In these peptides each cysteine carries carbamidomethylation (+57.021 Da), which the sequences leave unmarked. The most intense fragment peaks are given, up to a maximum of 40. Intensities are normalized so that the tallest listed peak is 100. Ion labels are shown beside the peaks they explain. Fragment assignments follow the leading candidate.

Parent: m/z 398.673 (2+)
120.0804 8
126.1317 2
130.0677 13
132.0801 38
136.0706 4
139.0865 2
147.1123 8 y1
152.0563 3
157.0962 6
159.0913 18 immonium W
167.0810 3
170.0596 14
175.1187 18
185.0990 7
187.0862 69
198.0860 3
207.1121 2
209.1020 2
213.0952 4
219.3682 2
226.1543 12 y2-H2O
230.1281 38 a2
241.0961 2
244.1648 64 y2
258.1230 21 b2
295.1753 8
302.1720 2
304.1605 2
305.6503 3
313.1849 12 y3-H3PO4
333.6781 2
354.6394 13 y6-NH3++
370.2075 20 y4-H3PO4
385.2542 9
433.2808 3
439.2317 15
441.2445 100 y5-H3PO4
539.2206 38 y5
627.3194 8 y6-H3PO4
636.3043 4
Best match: AWAGS[Phospho]PK (prob. 0.99)
Modified residues: phosphorylation on S5 | Molecular formula: C33H50N9O12P | Monoisotopic mass: 795.3317 Da | Intensity explained: 59% | Bond coverage: 3 of 6 | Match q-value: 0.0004 | Protein: D-3-phosphoglycerate dehydrogenase (PHGDH, O43175) | Organism: Homo sapiens

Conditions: Organism: Homo sapiens. Sample details: material: cancer cell line. The proteins were cleaved with trypsin. The instrument was Q Exactive Plus.